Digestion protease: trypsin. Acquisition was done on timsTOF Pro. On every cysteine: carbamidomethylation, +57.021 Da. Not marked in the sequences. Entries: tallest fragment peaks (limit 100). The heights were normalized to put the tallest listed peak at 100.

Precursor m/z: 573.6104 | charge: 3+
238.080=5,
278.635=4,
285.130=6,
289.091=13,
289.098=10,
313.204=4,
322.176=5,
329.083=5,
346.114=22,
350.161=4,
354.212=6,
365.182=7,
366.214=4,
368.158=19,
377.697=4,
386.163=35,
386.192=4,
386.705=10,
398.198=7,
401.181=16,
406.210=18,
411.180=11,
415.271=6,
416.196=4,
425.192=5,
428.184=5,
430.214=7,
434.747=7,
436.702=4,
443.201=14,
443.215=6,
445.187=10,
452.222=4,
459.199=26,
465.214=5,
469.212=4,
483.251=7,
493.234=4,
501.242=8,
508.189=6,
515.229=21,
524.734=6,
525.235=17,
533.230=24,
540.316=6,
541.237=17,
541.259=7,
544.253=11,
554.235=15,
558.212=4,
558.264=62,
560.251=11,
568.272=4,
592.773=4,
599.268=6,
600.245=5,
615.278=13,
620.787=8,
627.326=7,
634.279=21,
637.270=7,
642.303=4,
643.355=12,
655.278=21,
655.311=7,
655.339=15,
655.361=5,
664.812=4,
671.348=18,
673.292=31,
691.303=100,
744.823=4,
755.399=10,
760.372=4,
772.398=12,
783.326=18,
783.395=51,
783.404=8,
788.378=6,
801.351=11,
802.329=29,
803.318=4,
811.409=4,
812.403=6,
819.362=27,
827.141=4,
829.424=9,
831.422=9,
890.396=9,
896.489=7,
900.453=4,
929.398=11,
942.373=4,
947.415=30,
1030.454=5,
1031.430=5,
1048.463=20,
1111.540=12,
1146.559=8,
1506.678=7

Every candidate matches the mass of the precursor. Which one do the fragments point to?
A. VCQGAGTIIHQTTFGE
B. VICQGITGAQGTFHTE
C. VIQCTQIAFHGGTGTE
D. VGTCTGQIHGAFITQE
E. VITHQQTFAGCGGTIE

Candidate B: VICQGITGAQGTFHTE.

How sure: 0.99
Fragment matches: 346.114 (internal-CQG), 368.158 (y3-H2O), 386.163 (y3), 401.181 (y7-H2O++), 436.702 (y8-H2O++), 443.201 (internal-GTFH), 459.199 (internal-ICQG), 465.214 (y9-H2O++), 501.242 (b4), 515.229 (y4-H2O), 524.734 (y10++), 533.230 (y4), 541.237 (b5-NH3), 558.264 (b5), 634.279 (y5), 643.355 (a6), 664.812 (y13-H2O++), 671.348 (b6), 673.292 (y6-H2O), 691.303 (y6), 744.823 (y14-H2O++), 772.398 (b7), 801.351 (y7-H2O), 802.329 (y7-NH3), 811.409 (b8-H2O), 812.403 (b8-NH3), 819.362 (y7), 829.424 (b8), 890.396 (y8), 900.453 (b9), 929.398 (y9-H2O), 947.415 (y9), 1030.454 (y10-H2O), 1031.430 (y10-NH3), 1048.463 (y10), 1506.678 (y14)